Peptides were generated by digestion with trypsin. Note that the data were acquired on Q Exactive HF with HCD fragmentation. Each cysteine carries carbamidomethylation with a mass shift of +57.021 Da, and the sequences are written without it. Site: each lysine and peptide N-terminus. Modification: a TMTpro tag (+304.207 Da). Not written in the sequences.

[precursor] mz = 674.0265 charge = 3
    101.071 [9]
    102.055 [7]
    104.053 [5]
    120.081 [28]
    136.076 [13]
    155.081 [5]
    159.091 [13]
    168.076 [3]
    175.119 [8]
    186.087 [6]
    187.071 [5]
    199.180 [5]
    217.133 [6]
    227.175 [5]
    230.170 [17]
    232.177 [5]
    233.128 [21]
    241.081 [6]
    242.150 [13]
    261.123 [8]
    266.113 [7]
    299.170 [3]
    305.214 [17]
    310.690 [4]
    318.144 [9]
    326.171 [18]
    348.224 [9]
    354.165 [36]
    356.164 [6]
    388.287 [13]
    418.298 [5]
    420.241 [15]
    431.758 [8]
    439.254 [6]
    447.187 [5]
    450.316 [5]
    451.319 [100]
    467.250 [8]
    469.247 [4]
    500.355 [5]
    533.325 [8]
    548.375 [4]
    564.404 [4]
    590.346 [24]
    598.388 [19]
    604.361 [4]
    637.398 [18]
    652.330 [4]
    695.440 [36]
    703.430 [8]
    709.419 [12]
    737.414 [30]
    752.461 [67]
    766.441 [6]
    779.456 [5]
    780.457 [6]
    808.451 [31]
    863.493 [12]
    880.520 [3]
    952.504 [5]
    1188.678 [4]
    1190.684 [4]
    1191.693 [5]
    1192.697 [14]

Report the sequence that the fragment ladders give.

A precursor at m/z 674.0265 with charge 3+ means a neutral mass of 2019.058 Da.

y series, read from the C-terminus, beginning at water plus a proton (19.018):
y1 451.319: +432.301 = K(+304.21)
y2 637.398: +186.079 = W
y3 766.441: +129.043 = E
y? 952.504: +186.063 = a gap (could be W, or A + D, or E + G, in either order)
Subtract the last y ion from the whole peptide (MH+): 1067.56 = an open gap

b-ion ladder, read starting at the N-terminus, from a single proton (1.007):
b1 420.241: +419.234 = D with the terminal +304.21
b2 533.325: +113.084 = L/I
b3 590.346: +57.021 = G
b4 737.414: +147.068 = F
b5 808.451: +71.037 = A

Joining the ladders at b 808.451 and y 952.504: 260.12 = a gap (could be L/I + M(+15.99), or P + Y, in either order)

Partial sequence: DLGFA[260.12 Da][186.063 Da]EWK. I and L are not distinguished.

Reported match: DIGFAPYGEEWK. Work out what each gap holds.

- PY: calculated 260.116, observed 260.12
- GE: calculated 186.064, observed 186.063
Whole peptide: calculated 2019.060 Da, measured 2019.058.

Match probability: 99%
Peak assignments: 102.055 E immonium, 120.081 F immonium, 136.076 Y immonium, 159.091 W immonium, 305.214 tag ion, 310.690 y2-NH3 2+, 318.144 int PYG, 420.241 b1, 447.187 int PYGE, 451.319 y1, 533.325 b2, 590.346 b3, 637.398 y2, 709.419 a4, 737.414 b4, 766.441 y3, 780.457 a5, 808.451 b5, 952.504 y5